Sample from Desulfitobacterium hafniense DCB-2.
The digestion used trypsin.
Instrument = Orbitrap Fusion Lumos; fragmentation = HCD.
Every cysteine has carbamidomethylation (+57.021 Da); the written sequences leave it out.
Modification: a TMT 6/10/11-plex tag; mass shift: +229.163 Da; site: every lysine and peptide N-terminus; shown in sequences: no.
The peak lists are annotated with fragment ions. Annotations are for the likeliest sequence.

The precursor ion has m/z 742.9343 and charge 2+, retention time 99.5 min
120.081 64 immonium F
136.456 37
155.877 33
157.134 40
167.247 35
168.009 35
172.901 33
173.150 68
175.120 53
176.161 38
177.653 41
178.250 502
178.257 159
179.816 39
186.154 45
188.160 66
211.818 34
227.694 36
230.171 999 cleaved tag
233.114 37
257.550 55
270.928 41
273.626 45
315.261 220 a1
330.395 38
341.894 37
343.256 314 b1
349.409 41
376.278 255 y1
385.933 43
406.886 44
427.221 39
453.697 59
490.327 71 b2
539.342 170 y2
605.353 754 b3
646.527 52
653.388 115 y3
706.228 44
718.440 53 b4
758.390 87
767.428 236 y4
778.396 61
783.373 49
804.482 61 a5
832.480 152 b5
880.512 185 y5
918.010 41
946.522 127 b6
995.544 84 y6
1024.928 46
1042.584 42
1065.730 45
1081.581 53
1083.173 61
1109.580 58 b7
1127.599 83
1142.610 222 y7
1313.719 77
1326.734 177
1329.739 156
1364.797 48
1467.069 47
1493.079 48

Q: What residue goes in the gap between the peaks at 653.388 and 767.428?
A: gap=114.040; residue=asparagine (N); residue mass=114.043

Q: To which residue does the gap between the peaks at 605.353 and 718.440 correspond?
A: Spacing 113.087 -> leucine or isoleucine (L/I), residue mass 113.084.

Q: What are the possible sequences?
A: IFDINNYK
Certainty: 99%